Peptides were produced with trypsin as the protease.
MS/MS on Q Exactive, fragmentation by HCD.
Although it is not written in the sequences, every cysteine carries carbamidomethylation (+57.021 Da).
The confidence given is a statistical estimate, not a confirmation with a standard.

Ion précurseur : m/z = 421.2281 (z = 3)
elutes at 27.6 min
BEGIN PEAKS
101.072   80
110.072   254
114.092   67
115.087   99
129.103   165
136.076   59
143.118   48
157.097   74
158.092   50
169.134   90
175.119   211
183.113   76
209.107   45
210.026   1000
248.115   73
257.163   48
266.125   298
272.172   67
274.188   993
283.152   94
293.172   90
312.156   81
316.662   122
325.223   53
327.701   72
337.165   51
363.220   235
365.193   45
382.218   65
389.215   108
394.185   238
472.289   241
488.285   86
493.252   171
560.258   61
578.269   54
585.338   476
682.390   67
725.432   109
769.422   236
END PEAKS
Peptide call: VGAHQPSPVDVR
Assignment confidence: 0.99
Mods: none; Precursor error: +3.9 ppm; Intensity explained: 57%; Bond coverage: 8 of 11; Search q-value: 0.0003; Precursor neutral mass: 1260.662 Da; Order not shown by the fragments: V1-G2, A3-H4, P6-S7
Peak assignments: 175.119 = y1; 274.188 = y2; 389.215 = y3; 488.285 = y4; 585.338 = y5; 293.172 = y5++; 769.422 = y7; 157.097 = b2; 365.193 = b4; 493.252 = b5; 158.092 = y1-NH3; 257.163 = y2-NH3; 129.103 = a2; 266.125 = int. HQ; 312.156 = int. PVD; 337.165 = int. AHQ; 394.185 = int. GAHQ; 101.072 = imm(Q); 110.072 = imm(H)